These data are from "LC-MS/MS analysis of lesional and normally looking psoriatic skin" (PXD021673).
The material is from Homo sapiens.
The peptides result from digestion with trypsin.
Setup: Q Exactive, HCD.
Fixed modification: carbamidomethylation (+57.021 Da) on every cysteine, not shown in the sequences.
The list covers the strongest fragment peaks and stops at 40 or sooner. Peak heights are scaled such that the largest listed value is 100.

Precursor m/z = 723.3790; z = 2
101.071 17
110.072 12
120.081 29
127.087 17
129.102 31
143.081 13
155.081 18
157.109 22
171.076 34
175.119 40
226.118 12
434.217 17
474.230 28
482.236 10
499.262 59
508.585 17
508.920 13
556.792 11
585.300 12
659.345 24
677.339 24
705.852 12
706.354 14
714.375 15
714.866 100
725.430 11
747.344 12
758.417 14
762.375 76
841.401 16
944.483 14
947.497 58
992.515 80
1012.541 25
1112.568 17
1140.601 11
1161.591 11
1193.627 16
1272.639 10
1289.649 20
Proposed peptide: RQVDLLSAEQMR
Confidence: 99%
Molecular formula: C59H104N20O20S
Calculated mass: 1444.7456 Da
Error: -1.5 ppm
Intensity explained: 42%
Backbone bonds with an ion: 7 of 11
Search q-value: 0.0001
Protein match: Keratin, type II cytoskeletal 1b (KRT77, Q7Z794)
Organism: Homo sapiens
Measured neutral mass: 1444.743 Da
Peak assignments: precursor-NH3^2 (714.866); b4 (499.262); y8 (947.497); y1 (175.119); b9 (1012.541); y1-H2O (157.109); y11 (1289.649); y3 (434.217); immonium Q (101.071); precursor-H2O^2 (714.375); y10 (1161.591); b6 (725.430); b10 (1140.601); b4-NH3 (482.236)